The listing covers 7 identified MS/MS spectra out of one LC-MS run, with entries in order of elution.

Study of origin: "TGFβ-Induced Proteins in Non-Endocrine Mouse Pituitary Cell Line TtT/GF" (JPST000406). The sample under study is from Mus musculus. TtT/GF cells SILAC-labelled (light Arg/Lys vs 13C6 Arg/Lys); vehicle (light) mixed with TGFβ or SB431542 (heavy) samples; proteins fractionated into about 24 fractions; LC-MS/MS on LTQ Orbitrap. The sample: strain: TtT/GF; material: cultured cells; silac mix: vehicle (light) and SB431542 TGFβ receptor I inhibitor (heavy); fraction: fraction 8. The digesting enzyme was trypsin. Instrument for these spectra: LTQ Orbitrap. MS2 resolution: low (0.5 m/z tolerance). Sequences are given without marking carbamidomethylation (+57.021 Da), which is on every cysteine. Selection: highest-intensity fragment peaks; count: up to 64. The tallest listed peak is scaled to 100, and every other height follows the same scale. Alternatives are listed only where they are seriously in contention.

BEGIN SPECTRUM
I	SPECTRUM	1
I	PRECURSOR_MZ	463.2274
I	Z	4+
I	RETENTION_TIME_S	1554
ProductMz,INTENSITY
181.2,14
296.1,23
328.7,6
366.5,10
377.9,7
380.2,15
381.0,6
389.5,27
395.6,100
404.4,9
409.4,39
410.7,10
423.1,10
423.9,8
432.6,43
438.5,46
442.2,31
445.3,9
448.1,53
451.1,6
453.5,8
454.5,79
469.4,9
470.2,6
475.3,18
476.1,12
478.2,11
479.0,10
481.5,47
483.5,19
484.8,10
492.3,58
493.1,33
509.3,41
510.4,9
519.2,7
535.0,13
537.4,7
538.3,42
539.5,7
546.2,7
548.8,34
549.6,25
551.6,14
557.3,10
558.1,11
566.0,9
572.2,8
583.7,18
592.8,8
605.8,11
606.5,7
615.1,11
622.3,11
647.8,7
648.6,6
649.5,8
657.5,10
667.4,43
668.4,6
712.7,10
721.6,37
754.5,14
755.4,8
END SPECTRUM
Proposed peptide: HNQELHSHLSEEIDR[+6.0201], probability 0.99
Explained peaks:
b10+++	395.6
b8++	492.3
y11+++	448.1
b12+++	481.5
b11+++	438.5
y5+	667.4
y4+	538.3
b4+	509.3
y3+	409.4
b12++	721.6
b9++	548.8
y2+	296.1
b3+	380.2
y1+	181.2
y6+	754.5
y10++	615.1
b5+	622.3
b4+ iso1	510.4
y6+ iso1	755.4
b7++	423.9
y9++	546.2
y6++	377.9
b11-H2O++	647.8
y9-H2O++	537.4
y5+ iso1	668.4

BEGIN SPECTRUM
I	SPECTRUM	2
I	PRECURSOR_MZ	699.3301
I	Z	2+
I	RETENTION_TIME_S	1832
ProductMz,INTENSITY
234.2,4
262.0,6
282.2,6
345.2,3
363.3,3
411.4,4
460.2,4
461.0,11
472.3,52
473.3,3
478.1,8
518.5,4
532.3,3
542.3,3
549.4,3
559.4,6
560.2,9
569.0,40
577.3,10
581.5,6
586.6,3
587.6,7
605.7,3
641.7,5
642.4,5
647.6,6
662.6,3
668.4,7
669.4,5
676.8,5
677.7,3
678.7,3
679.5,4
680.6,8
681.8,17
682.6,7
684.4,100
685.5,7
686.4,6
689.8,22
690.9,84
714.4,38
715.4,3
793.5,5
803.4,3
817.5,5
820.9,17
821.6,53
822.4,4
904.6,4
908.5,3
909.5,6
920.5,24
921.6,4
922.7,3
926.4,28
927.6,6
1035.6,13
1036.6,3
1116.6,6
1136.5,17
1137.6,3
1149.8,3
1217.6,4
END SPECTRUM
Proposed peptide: NFTDVHPDYGAR[+6.0201], probability 0.99
Explained peaks:
y6+	684.4
y7+	821.6
y4+	472.3
y10++	569.0
b6+	714.4
b8+	926.4
y8+	920.5
y10+	1136.5
y9+	1035.6
y8++	461.0
b5+	577.3
b5-NH3+	560.2
b4+	478.1
y6+ iso1	685.5
b2+	262.0
b5-H2O+	559.4
b8+ iso1	927.6
b8-NH3+	909.5
y11++	642.4
b7-H2O+	793.5
y9++	518.5
b4-H2O+	460.2
y7+ iso1	822.4
y8+ iso1	921.6
y7++	411.4
b11+	1217.6
b6+ iso1	715.4
y10+ iso1	1137.6
a5+	549.4
b3-H2O+	345.2
b8-H2O+	908.5
y4+ iso1	473.3
y7-H2O+	803.4
y9+ iso1	1036.6
b3+	363.3

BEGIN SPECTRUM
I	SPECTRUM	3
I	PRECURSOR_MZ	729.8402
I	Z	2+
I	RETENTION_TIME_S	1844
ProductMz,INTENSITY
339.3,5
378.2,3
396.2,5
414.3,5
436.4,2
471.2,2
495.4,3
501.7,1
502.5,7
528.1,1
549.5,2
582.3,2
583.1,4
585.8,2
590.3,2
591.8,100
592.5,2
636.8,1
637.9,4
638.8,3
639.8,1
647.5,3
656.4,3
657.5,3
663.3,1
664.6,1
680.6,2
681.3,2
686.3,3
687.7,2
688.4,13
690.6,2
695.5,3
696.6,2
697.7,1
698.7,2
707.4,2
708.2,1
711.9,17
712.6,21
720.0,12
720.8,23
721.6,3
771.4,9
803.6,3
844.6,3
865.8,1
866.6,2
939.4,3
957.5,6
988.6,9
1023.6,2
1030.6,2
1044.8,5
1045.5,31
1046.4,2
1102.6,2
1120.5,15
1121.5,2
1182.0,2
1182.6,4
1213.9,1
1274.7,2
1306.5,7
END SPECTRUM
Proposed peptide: FEHGGQDSVYWK[+6.0201], probability 0.99
Explained peaks:
y10++	591.8
y9+	1045.5
precursor-H2O++	720.8
b10+	1120.5
y5+	688.4
y8+	988.6
b7+	771.4
b11+	1306.5
b9+	957.5
b3-H2O+	396.2
y2+	339.3
b3+	414.3
y10+	1182.6
b9-H2O+	939.4
y6+	803.6
y9+ iso1	1046.4
b10+ iso1	1121.5

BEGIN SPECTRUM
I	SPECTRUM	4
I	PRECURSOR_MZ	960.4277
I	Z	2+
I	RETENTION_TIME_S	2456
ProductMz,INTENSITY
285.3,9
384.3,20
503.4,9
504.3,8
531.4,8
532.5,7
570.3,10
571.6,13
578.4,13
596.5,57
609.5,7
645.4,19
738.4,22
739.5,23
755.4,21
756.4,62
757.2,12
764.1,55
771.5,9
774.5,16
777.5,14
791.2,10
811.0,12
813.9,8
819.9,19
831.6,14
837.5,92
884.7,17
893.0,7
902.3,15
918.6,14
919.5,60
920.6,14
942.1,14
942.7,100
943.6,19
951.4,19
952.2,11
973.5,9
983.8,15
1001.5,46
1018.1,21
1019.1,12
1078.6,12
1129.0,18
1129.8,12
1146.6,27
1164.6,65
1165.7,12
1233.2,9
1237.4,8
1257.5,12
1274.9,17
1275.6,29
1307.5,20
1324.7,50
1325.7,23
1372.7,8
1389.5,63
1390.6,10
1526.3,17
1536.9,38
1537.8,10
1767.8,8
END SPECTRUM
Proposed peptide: FVFHNEQVYCPDCAK[+6.0201], probability 0.99
Explained peaks:
y13++	837.5
b9+	1164.6
y11+	1389.5
y6+	756.4
y7+	919.5
y5+	596.5
y12++	764.1
b10+	1324.7
b8+	1001.5
b12+	1536.9
y10+	1275.6
y9+	1146.6
b10+ iso1	1325.7
y6-H2O+	738.4
y3+	384.3
b5+	645.4
precursor-H2O++	951.4
b6+	774.5
y7+ iso1	920.6
y5-H2O+	578.4
b9+ iso1	1165.7
y6+ iso1	757.2
y11+ iso1	1390.6
b12+ iso1	1537.8
a4+	503.4
b4+	531.4
y11-NH3+	1372.7
b14+	1767.8

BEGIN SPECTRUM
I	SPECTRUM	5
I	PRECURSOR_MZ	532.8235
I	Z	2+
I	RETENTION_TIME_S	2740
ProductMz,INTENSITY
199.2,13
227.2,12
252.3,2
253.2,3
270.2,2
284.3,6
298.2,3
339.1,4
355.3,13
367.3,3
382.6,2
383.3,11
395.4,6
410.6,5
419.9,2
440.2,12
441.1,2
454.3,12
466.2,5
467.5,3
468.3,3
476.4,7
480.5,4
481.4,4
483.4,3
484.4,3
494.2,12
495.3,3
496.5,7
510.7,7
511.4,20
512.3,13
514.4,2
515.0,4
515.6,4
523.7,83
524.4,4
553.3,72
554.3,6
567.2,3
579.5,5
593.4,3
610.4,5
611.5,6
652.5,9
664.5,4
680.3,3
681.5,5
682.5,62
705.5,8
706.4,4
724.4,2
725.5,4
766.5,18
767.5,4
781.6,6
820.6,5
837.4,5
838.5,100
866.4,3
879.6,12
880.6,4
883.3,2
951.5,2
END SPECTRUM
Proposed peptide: LLGVEGTTLR[+6.0201], probability 0.99
Explained peaks:
y8+	838.5
precursor-H2O++	523.7
y5+	553.3
y6+	682.5
a4+	355.3
a2+	199.2
b2+	227.2
b4+	383.3
b7-H2O+	652.5
y9++	476.4
y3+	395.4
y7+	781.6
y5+ iso1	554.3
b3+	284.3
y8-H2O+	820.6
y6-H2O+	664.5
y9+	951.5

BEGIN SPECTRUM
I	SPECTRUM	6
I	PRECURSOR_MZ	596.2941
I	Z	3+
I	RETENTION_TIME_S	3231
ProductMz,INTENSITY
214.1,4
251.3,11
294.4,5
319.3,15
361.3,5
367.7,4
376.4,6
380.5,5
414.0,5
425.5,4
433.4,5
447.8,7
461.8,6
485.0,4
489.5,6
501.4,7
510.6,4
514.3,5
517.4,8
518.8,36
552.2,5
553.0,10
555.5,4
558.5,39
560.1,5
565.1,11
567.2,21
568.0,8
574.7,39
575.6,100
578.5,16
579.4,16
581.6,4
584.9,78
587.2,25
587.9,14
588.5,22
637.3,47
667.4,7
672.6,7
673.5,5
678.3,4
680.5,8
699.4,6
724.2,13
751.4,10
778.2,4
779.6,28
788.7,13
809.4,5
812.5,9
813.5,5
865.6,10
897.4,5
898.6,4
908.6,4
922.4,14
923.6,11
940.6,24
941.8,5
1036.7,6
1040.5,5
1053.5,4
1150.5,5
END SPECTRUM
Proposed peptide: NPEISHMLNNPDIMR[+6.0201], probability 0.99
Explained peaks:
b10++	575.6
y5+	637.3
y14+++	558.5
b9++	518.8
y13-H2O++	779.6
b10-H2O++ or b10-NH3++	567.2
y5++	319.3
b8+	922.4
y12++	724.2
y13++	788.7
b8+ iso1	923.6
y6+	751.4
y7+	865.6
y11++	667.4
b8++	461.8
y6++	376.4
b9+	1036.7
b7+	809.4
b10+	1150.5
y7++	433.4
b6+	678.3
y9++	555.5

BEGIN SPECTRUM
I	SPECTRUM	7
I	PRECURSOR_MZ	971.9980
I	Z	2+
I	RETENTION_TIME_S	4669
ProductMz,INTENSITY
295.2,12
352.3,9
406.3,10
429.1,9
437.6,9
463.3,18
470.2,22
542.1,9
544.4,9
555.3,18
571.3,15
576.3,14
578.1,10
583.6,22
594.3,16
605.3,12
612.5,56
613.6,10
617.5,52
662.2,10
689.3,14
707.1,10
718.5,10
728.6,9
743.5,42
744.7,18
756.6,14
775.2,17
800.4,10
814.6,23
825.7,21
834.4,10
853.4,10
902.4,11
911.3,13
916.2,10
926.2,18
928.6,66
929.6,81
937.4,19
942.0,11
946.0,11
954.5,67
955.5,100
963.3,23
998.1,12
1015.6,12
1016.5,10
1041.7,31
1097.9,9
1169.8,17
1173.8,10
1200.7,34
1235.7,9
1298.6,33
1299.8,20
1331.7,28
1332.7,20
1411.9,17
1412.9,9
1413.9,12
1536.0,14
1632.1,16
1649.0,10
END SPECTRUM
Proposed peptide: FQQQLEQLNAMGFLNR[+6.0201], probability 0.99
Explained peaks:
y8+	928.6
y5+	612.5
a5+	617.5
y6+	743.5
b10+	1200.7
y11+	1298.6
y9+	1041.7
b11+	1331.7
y7+	814.6
precursor-H2O++	963.3
b11+ iso1	1332.7
y6+ iso1	744.7
y4+	555.3
y12+	1411.9
y10+	1169.8
b13+	1536.0
b6-H2O+	756.6
y2+	295.2
b8+	1015.6
b7+	902.4
y14++	834.4
y5+ iso1	613.6
b14+	1649.0
y12+ iso1	1412.9